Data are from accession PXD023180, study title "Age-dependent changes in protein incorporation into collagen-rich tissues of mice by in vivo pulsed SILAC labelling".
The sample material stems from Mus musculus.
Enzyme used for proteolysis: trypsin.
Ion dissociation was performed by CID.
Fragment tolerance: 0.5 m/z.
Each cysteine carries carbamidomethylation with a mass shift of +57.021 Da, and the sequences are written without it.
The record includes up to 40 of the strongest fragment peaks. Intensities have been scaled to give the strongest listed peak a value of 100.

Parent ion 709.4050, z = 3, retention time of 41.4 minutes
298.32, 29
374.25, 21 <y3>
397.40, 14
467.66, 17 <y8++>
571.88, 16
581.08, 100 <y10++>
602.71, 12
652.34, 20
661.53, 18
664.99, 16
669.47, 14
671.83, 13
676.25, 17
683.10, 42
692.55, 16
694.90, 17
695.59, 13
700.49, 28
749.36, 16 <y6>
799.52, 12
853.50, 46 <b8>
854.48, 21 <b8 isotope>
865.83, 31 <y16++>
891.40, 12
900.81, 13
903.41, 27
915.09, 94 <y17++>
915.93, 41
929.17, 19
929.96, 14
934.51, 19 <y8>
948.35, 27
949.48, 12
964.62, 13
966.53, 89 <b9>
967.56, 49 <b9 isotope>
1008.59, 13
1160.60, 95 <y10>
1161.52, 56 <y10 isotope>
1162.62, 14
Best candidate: YK[Label:13C(6)]VLNASAIPEGQFIDSK[Label:13C(6)]K[Label:13C(6)] 99%
Elemental formula: C78[13C]18H154N24O29; Theoretical neutral mass: 2125.1917 Da; Precursor error: +0.7 ppm; Explained intensity: 57%; Cleavages seen: 7 of 18; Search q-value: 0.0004; Order taken from the database: Y1-K2, L4-A8, P10-E11, G12-Q13, F14-D16, S17-K19